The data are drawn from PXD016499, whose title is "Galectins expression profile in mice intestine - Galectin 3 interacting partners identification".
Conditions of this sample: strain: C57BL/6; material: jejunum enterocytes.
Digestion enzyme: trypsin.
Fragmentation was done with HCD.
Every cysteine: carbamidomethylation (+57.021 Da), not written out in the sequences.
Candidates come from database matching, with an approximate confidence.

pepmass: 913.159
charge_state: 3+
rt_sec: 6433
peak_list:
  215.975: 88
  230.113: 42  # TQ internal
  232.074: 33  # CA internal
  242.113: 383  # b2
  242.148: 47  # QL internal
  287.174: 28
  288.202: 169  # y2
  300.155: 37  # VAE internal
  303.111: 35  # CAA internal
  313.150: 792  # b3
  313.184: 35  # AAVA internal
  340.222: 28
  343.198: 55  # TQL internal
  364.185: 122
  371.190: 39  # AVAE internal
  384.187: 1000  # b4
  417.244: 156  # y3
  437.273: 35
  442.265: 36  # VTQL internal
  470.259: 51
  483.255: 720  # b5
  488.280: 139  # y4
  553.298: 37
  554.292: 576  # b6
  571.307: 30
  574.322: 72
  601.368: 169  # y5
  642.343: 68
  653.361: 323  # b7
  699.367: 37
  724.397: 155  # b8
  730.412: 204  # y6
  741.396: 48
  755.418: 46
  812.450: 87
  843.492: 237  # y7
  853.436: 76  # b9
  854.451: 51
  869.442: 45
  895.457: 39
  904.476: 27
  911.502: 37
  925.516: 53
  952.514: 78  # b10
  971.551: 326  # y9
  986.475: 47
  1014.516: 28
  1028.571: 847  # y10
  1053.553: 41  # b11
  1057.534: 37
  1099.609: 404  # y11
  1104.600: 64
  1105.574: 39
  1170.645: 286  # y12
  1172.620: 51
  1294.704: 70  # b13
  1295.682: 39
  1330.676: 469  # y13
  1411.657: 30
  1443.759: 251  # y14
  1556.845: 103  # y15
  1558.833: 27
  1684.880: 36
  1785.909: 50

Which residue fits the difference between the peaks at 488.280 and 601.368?
The gap comes to 113.088. The residue that fits is leucine or isoleucine (L/I), residue mass 113.084.

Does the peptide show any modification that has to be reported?
Yes, it has acetylation on the N-terminus.

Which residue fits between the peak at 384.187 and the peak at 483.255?
The gap is 99.068, which matches valine (V), residue mass 99.068.

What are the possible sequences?
(ac)-AQAAVAVAEVTQLLCAAGGALELAELR
Chance of being right: 0.99
Alternative assignments: none found

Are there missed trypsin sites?
Missed sites: 0.

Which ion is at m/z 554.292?
m/z 554.292 corresponds to b6, i.e. the first 6 residues (AQAAVA), charge 1+.

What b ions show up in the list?
b2, b3, b4, b5, b6, b7, b8, b9, b10, b11 and b13.

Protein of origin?
Protein mono-ADP-ribosyltransferase PARP12 (Parp12, Q8BZ20), residues 2 to 28.